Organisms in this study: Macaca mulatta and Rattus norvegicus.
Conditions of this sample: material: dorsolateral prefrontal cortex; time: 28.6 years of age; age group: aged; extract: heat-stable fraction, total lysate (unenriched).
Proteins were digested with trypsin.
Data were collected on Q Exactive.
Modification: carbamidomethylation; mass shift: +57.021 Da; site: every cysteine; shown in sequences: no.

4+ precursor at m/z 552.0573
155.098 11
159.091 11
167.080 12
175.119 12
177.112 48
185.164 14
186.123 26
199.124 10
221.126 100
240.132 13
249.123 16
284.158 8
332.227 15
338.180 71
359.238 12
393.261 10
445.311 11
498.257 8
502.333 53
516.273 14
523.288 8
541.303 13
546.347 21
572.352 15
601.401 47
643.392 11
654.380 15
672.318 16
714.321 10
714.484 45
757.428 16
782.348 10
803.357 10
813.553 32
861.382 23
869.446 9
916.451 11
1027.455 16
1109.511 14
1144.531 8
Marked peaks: 332.227 -> y3 +GKK | 445.311 -> y4 +L | 502.333 -> y5 +G | 601.401 -> y6 +V | 714.484 -> y7 +L | 813.553 -> y8 +V | 249.123 -> b2 +TF | 1109.511 -> b9 | 221.126 -> a2 | 186.123 -> internal GK | 284.158 -> internal PSV
Top hit: TFYGLHQDFPSVVLVGLGKK, 0.90
Calculated mass: 2204.1994 Da
Precursor mass error: +0.3 ppm
Matched intensity: 44%
Bond coverage: 8 of 19
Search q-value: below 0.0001
Neutral mass: 2204.200 Da
Order not fixed by the main ion series: T1-F2, Y3-F9, P10-V12, G18-K20